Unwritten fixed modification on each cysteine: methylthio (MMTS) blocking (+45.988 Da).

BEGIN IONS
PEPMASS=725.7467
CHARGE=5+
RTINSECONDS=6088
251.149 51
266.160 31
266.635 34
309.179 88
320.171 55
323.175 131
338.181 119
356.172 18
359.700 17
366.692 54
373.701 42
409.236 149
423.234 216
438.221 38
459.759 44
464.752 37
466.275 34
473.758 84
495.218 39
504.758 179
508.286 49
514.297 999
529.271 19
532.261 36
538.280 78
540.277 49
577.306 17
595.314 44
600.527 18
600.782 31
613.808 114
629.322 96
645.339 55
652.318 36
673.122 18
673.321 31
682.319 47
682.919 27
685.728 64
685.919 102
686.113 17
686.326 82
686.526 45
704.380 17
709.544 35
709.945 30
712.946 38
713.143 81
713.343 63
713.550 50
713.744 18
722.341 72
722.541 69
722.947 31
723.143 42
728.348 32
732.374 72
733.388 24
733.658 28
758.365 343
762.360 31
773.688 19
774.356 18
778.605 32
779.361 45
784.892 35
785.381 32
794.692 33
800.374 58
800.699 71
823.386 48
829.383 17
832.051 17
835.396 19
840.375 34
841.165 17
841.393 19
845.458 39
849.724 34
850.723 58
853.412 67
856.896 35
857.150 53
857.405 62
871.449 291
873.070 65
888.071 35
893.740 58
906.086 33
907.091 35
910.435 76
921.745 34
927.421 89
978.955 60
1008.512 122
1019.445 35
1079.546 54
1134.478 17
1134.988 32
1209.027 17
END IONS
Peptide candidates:
1) SLHKEHLTEGGNM(+15.99)AFHNHLNDFAHIEDPLER, 0.99
Modifications: oxidation on M13
Calculated monoisotopic mass: 3623.6964 Da
Intensity explained: 68%
Backbone bonds with an ion: 20 of 30
From protein: Inorganic phosphate transporter PHO84 (PHO84, P25297)
Measured neutral mass: 3623.697 Da
Fragment assignments: internal LH = 251.15; internal HK = 266.16; b3-18 = 320.17; b3 = 338.18; internal AFH = 356.17; b6(2+) = 366.69; b7(2+) = 423.23; b8-18(2+) = 464.75; b4 = 466.28; b8(2+) = 473.76; internal HIED = 495.22; y8(2+) = 504.76; internal LHKE = 508.29; y4 = 514.30; b9-18(2+) = 529.27; internal HKEH = 532.26; b9(2+) = 538.28; y9(2+) = 540.28; b5-18 = 577.31; b5 = 595.31; y10(2+) = 613.81; y5 = 629.32; b12(2+) = 652.32; b18(3+) = 686.33; a6 = 704.38; parent-64(5+) = 712.95; parent-64(5+) 13C = 713.14; parent-64(5+) 13C2 = 713.34; parent-64(5+) 13C3 = 713.55; parent-17(5+) = 722.34; parent-17(5+) 13C = 722.54; y12(2+) = 728.35; b6 = 732.37; y6 = 758.37; y13(2+) = 784.89; b21(3+) = 800.37; b7 = 845.46; y22(3+) = 850.72; y14(2+) = 853.41; y7 = 871.45; b23(3+) = 873.07; y23(3+) = 893.74; y15(2+) = 910.44; y24(3+) = 927.42; y16(2+) = 978.96; y8 = 1008.51; y9 = 1079.55

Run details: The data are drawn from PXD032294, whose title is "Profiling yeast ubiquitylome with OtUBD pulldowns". The sample material stems from Saccharomyces cerevisiae. Experimental condition: material: whole cell lysate, affinity pulldown eluate; medium: YPD; time: mid-exponential phase. Cleavage enzyme: trypsin. Run on Q Exactive.